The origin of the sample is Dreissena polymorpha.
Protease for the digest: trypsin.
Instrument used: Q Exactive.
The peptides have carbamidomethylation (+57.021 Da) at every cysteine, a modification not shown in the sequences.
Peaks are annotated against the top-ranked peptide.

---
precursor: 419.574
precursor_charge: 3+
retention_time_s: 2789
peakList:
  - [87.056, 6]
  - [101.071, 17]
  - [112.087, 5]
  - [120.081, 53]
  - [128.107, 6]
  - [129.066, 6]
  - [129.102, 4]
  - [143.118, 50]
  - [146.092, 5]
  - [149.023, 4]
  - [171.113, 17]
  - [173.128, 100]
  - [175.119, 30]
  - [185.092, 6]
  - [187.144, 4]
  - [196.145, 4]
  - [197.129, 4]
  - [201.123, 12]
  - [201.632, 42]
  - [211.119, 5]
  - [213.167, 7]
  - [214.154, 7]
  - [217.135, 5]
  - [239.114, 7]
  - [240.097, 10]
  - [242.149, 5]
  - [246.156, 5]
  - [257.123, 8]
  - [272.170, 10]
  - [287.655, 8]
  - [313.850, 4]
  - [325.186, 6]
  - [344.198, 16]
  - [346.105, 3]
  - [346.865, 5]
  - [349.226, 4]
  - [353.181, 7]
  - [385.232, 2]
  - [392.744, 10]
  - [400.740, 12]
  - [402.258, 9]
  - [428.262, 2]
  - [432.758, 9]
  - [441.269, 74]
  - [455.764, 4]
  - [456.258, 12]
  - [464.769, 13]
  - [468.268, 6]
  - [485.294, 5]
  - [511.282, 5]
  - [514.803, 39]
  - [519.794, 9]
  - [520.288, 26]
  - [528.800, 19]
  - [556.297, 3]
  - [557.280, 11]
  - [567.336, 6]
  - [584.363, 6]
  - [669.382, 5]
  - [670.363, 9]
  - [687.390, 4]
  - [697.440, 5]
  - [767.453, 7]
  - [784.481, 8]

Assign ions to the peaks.
y1 = 175.119; y3 = 402.258; y3++ = 201.632; y5++ = 287.655; y6 = 687.390; y6++ = 344.198; y7++ = 400.740; y8++ = 464.769; y9++ = 528.800; b2 = 201.123; y3-NH3 = 385.232; y5-H2O = 556.297; y5-NH3 = 557.280; y6-H2O = 669.382; y6-NH3 = 670.363; y8-H2O++ = 455.764; y8-NH3++ = 456.258; y9-H2O++ = 519.794; y9-NH3++ = 520.288; a2 = 173.128; internal-LG-CO = 143.118; internal-LG = 171.113; internal-LQ-CO = 214.154; internal-LQ = 242.149; internal-QQ = 257.123; immonium Q = 101.071; immonium R-NH3 = 112.087

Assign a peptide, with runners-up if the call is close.
SLQQILGDARR 0.99

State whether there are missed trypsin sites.
Uncut after R10; total 1.

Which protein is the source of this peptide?
Vinculin (DPMN_012852, A0A9D4N7T8), residues 277 to 287.

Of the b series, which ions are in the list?
b2.

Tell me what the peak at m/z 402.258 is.
The ion observed at m/z 402.258 is y3. It represents the last 3 residues (ARR), charge 1+.